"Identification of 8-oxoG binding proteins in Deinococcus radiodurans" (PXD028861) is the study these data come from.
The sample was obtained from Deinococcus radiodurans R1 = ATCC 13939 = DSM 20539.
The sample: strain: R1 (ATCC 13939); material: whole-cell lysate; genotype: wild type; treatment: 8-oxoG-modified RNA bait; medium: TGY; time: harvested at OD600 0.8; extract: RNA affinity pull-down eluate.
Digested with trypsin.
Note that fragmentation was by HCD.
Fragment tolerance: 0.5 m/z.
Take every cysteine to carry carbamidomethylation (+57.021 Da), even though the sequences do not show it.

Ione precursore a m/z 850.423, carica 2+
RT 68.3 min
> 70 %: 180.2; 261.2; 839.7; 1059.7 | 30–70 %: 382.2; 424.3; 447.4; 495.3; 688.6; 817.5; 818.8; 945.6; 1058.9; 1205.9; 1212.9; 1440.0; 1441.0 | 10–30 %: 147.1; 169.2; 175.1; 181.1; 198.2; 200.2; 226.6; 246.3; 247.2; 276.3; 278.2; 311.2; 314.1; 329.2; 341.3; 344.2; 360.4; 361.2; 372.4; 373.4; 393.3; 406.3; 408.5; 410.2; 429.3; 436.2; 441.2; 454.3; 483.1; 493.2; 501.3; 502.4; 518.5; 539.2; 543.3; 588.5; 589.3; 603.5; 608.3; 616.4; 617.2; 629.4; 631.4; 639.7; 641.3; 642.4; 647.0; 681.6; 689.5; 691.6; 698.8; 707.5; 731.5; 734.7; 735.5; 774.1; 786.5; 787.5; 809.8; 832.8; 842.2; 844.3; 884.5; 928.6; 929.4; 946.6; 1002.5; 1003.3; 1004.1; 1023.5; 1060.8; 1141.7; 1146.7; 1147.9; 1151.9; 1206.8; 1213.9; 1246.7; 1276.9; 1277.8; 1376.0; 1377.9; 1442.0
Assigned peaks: y2 +VK at 246.3, y3 +N at 360.4, y4 +S at 447.4, y5 +A at 518.5, y6 +L at 631.4, y7 +G at 688.6, y8 +E at 817.5, y9 +Q at 945.6, y10 +L at 1058.9, y11 +M[Oxidation] at 1205.9, y11^2 at 603.5, y12 +A at 1276.9, y13 +Y at 1440.0, b2 +IM[Oxidation] at 261.2, b3 +Y at 424.3, b4 +A at 495.3, b5 +M[Oxidation] at 642.4, y9-17 at 928.6, b3-18 at 406.3, y7 M+1 at 689.5, y9-17 M+1 at 929.4, y9 M+1 at 946.6, y11 M+1 at 1206.8
Putative IDs:
1. IM[Oxidation]YAM[Oxidation]LQEGLASNVK: 99%
PTMs: oxidation on M2 and oxidation on M5
Molecular formula: C73H122N18O24S2
Share of listed intensity explained: 34%
Bonds covered: 12 of 14
Source protein: DNA gyrase subunit A (gyrA, Q9RT53)
Protein positions: 44-58
Protein's organism: Deinococcus radiodurans
Order not fixed by the main ion series: I1-M2, V14-K15